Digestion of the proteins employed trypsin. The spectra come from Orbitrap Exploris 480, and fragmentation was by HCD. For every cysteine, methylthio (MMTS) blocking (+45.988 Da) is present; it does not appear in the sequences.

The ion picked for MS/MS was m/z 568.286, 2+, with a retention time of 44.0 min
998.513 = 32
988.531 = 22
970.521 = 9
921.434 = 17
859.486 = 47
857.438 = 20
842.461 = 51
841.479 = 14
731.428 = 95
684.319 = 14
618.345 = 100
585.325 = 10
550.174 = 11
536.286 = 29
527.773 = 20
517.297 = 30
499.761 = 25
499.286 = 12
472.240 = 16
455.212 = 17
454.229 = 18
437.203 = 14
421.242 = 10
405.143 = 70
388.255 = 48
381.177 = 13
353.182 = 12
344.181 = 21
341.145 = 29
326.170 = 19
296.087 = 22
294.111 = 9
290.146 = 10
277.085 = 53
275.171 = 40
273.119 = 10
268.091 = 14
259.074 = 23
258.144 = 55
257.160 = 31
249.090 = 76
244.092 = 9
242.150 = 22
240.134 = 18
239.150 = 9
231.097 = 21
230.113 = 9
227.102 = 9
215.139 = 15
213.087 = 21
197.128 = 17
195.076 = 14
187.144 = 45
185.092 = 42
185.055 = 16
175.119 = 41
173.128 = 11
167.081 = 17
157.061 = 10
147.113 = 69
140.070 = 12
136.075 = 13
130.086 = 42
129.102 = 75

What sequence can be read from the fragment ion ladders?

The precursor's neutral mass is 1134.557 Da, given m/z 568.286 and charge 2+.

The y-ion series, read from the C-terminus, with a start of 19.018 (water plus a proton):
y1 147.113: +128.095 = K
y2 275.171: +128.058 = Q
y3 388.255: +113.084 = L/I
y4 517.297: +129.042 = E
y5 618.345: +101.048 = T
y6 731.428: +113.083 = L/I
y7 859.486: +128.058 = Q
y8 988.531: +129.045 = E
Intact peptide (MH+) less the final y ion: 147.03 = M(+15.99)

Stepping through the b ions from the N-terminus, beginning from a proton (1.007):
b2 277.085: +276.078 = maybe E + M(+15.99); order not shown
b3 405.143: +128.058 = Q

The assignment is M(+15.99)EQLTELQK, and calculation gives its mass as 1134.559 Da. Caveat: nothing in these steps tells L from I.

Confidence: very strong
Assignments:
  147.113 y1 +K
  275.171 y2 +Q
  388.255 y3 +L
  517.297 y4 +E
  618.345 y5 +T
  731.428 y6 +L
  859.486 y7 +Q
  988.531 y8 +E
  277.085 b2 +M(+15.99)E
  405.143 b3 +Q
  129.102 y1-H2O
  130.086 y1-NH3
  257.160 y2-H2O
  258.144 y2-NH3
  499.286 y4-H2O
  841.479 y7-H2O
  842.461 y7-NH3
  421.242 y7-H2O 2+
  970.521 y8-H2O
  213.087 b2-CH4SO
  259.074 b2-H2O
  341.145 b3-CH4SO
  454.229 b4-CH4SO
  684.319 b6-CH4SO
  249.090 a2
  536.286 precursor-CH4SO 2+
  187.144 LT-CO internal
  197.128 LT-H2O internal
  215.139 LT internal
  231.097 TE internal
  242.150 QL internal
  326.170 LTE-H2O internal
  344.181 LTE internal
  472.240 EQLT internal